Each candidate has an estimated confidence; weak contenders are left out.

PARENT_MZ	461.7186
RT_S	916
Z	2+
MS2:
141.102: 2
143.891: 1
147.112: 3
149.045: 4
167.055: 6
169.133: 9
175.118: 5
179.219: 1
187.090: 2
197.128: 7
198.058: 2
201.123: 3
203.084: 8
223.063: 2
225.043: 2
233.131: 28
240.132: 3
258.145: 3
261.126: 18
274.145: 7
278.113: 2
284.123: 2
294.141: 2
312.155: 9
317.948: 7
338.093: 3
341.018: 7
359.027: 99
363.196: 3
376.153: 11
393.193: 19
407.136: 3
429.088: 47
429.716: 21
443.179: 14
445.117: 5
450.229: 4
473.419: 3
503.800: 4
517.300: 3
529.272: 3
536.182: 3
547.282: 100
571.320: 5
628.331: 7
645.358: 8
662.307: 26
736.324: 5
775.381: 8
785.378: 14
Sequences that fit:
  M(+15.99)LDPSTSR (near certain)
Precursor error: +0.1 ppm
What each peak is: 175.12 y1, 363.20 y3, 450.23 y4, 547.28 y5, 274.15 y5(2+), 662.31 y6, 261.13 b2, 376.15 b3, 529.27 y5-18, 197.13 b2-64, 312.16 b3-64, 233.13 a2, 429.72 prec-64(2+)

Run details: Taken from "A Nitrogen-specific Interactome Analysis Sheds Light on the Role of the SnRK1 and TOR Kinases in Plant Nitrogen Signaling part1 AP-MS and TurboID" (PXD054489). The sample derives from Arabidopsis thaliana. Sample conditions: strain: PSB-D cell culture; material: cell suspension culture cells. The protease used was trypsin. The data come from Q Exactive.